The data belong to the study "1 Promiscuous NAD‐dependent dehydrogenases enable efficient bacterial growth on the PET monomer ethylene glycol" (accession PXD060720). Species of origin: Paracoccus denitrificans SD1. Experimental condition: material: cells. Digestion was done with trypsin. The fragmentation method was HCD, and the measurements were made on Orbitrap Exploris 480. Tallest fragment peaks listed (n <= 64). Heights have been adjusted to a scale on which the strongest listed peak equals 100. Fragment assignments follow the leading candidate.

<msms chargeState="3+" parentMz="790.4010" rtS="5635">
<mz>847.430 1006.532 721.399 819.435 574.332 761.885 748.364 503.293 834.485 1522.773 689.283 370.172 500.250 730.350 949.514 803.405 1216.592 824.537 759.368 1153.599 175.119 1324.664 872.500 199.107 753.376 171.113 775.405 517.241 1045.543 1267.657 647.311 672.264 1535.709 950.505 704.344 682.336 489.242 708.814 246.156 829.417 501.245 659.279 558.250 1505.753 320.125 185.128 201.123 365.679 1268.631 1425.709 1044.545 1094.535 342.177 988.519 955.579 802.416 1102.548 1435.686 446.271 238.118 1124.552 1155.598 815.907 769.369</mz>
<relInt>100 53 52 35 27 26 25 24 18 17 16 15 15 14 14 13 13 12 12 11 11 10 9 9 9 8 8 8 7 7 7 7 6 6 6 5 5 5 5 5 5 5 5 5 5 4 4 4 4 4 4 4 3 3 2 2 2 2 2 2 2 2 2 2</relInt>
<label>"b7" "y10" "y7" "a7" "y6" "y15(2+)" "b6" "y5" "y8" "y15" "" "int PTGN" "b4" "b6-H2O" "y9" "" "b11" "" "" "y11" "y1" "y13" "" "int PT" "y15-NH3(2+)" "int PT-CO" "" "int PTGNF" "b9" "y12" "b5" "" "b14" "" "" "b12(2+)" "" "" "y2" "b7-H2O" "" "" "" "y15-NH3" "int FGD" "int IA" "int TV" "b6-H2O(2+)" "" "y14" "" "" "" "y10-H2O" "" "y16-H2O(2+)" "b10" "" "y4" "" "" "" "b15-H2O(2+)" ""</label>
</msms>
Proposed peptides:
1) REVDFTVPTGNFGDIFAGSIAR (confidence 99%)
Modifications: none
Theoretical neutral mass: 2368.1812 Da
Explained intensity: 81%
From protein: Threonine synthase (Pden_4315, A1BA35)
Protein positions: 246-267
Species: Paracoccus denitrificans
Residues whose order the peaks leave open: R1-D4, S19-I20